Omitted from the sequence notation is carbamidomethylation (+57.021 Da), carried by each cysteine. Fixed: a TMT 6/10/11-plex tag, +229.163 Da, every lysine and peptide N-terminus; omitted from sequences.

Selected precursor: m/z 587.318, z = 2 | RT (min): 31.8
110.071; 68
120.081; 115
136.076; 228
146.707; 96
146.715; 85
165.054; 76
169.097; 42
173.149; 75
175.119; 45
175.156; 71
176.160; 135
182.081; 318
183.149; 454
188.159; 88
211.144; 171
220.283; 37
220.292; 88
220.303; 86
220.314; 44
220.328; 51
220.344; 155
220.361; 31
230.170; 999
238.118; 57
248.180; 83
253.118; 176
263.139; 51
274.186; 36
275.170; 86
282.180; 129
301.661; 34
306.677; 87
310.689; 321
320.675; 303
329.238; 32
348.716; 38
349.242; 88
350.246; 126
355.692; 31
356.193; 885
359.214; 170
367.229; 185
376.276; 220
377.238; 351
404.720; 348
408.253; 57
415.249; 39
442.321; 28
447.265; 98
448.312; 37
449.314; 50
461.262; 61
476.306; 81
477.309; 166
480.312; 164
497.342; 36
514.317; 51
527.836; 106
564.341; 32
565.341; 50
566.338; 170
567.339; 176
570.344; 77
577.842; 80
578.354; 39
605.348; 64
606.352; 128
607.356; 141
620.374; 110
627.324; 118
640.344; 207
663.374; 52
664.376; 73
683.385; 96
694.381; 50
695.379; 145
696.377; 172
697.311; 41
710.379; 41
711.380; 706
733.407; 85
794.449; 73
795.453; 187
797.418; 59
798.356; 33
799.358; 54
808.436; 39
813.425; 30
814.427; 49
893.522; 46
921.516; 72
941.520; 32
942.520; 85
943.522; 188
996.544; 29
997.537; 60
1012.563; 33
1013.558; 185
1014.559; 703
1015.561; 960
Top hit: HICAPIAY, probability 0.99
Modifications: only the fixed ones; Calculated monoisotopic mass: 1172.6215 Da; Bonds covered: 7 of 7; Measured neutral mass: 1172.621 Da; Termini: one end was not made by the enzyme; Order not fixed by the main ion series: none
Peak labels: imm H at 110.071 | imm Y at 136.076 | y1+ at 182.081 | cleaved tag at 230.170 | y2+ at 253.118 | int. API at 282.180 | b4++ at 356.193 | b1+ at 367.229 | b5++ at 404.720 | b6++ at 461.262 | b2+ at 480.312 | b3+ at 640.344 | a4+ at 683.385 | b4+ at 711.380 | b5+ at 808.436 | a6+ at 893.522 | b6+ at 921.516

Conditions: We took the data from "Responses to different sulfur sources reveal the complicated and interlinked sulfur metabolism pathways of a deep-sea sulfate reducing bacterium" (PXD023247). Organism: Oceanidesulfovibrio marinus. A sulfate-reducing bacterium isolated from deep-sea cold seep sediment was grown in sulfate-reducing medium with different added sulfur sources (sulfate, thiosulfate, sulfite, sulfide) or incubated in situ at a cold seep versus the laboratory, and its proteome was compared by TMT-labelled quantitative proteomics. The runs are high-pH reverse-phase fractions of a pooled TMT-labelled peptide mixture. Recorded for this sample: run type: fraction series; strain: CS1; material: cells. Proteolytic enzyme: trypsin. Recorded with HCD fragmentation (instrument: Q Exactive Plus).